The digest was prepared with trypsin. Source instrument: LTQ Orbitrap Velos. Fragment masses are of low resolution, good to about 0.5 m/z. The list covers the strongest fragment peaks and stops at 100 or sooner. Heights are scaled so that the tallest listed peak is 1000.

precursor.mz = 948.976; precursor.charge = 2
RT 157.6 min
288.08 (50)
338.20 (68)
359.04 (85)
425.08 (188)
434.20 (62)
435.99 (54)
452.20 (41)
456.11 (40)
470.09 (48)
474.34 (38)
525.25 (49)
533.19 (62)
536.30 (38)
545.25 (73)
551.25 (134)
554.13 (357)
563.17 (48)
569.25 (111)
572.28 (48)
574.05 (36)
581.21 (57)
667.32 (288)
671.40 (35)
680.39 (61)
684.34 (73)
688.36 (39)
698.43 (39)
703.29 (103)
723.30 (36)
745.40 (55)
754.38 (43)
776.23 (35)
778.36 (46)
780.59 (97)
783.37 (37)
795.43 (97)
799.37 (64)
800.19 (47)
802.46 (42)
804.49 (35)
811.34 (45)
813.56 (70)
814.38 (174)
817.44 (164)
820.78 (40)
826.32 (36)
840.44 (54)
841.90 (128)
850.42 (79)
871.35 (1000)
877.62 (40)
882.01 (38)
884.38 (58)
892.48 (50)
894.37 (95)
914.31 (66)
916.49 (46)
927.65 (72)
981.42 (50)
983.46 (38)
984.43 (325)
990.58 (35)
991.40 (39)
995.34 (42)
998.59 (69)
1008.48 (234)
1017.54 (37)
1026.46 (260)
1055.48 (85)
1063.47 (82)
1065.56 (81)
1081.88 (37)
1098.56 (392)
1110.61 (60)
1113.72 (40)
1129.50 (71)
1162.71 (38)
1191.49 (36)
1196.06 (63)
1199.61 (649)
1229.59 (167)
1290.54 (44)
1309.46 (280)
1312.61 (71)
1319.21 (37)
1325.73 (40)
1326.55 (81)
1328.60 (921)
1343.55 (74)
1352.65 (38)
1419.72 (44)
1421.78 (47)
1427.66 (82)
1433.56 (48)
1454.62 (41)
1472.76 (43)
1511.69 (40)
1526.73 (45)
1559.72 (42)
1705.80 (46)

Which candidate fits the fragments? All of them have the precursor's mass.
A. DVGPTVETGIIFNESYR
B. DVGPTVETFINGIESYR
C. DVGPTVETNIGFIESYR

Final answer: C, DVGPTVETNIGFIESYR.

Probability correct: 99%
Labelled peaks: 871.35: y7 | 1328.60: y11 | 1199.61: y10 | 1098.56: y9 | 554.13: y4 | 984.43: y8 | 667.32: y5 | 1026.46: b10 | 1008.48: b10-H2O | 425.08: y3 | 814.38: y6 | 551.25: b6-H2O | 841.90: y15 2+ | 569.25: b6 | 1055.48: a11 | 1427.66: y12 | 1326.55: b13-NH3 | 1065.56: b11-H2O | 1343.55: b13 | 338.20: y2 | 799.37: b8 | 680.39: b7-H2O | 470.09: b5 | 1705.80: b16-NH3 | 1472.76: b14 | 1559.72: b15 | 452.20: b5-H2O | 1454.62: b14-H2O | 1511.69: y13-NH3 | 698.43: b7